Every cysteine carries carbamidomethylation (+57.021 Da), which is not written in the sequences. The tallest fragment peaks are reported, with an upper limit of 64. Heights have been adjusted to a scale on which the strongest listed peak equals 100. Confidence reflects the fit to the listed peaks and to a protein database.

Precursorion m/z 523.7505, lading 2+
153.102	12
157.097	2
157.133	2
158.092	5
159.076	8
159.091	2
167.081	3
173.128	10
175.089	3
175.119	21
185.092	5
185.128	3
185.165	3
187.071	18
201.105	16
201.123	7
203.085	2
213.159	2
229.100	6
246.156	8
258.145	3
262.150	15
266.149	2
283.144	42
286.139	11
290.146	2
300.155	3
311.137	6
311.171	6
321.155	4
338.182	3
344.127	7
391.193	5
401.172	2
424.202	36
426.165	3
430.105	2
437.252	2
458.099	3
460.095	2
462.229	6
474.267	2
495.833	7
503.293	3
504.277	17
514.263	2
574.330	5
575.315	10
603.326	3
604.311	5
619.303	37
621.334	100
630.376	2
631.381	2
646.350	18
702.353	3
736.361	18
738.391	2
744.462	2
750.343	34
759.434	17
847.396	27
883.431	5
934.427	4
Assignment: YFDPSVYR, probability 99%
Elemental formula: C50H67N11O14
Calculated monoisotopic mass: 1045.4869 Da
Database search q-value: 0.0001
Taxon: Ruegeria pomeroyi
Ions assigned:
153.102	12 <none>
157.097	2 <none>
157.133	2 <none>
158.092	5 <y1-NH3>
159.076	8 <none>
159.091	2 <none>
167.081	3 <none>
173.128	10 <none>
175.089	3 <none>
175.119	21 <y1>
185.092	5 <none>
185.128	3 <none>
185.165	3 <none>
187.071	18 <none>
201.105	16 <none>
201.123	7 <none>
203.085	2 <none>
213.159	2 <none>
229.100	6 <none>
246.156	8 <none>
258.145	3 <none>
262.150	15 <none>
266.149	2 <none>
283.144	42 <a2>
286.139	11 <none>
290.146	2 <none>
300.155	3 <none>
311.137	6 <b2>
311.171	6 <y5++>
321.155	4 <y2-NH3>
338.182	3 <y2>
344.127	7 <none>
391.193	5 <none>
401.172	2 <none>
424.202	36 <none>
426.165	3 <b3>
430.105	2 <none>
437.252	2 <y3>
458.099	3 <none>
460.095	2 <none>
462.229	6 <none>
474.267	2 <none>
495.833	7 <none>
503.293	3 <none>
504.277	17 <none>
514.263	2 <none>
574.330	5 <none>
575.315	10 <none>
603.326	3 <y5-H2O>
604.311	5 <y5-NH3>
619.303	37 <none>
621.334	100 <y5>
630.376	2 <none>
631.381	2 <none>
646.350	18 <none>
702.353	3 <none>
736.361	18 <y6>
738.391	2 <none>
744.462	2 <none>
750.343	34 <none>
759.434	17 <none>
847.396	27 <none>
883.431	5 <y7>
934.427	4 <none>
Likely also present: LSPMDLESR/2 at m/z 524.26, with 201.123 (b2) | 262.150 (y2) | 391.193 (y3) | 504.277 (y4) | 619.303 (y5) | 750.343 (y6) | 847.396 (y7) | 934.427 (y8)

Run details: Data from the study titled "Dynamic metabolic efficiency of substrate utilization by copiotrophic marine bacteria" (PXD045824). Organisms in this study: Alteromonas macleodii and Ruegeria pomeroyi DSS-3. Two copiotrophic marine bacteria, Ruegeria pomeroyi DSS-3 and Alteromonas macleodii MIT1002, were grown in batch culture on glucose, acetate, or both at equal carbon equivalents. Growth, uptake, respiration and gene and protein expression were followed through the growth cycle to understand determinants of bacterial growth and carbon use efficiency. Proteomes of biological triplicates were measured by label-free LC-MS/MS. Conditions of this sample: strain: DSS-3; material: cells; medium: acetate. Proteins were digested with trypsin. Which instrument? Orbitrap Fusion.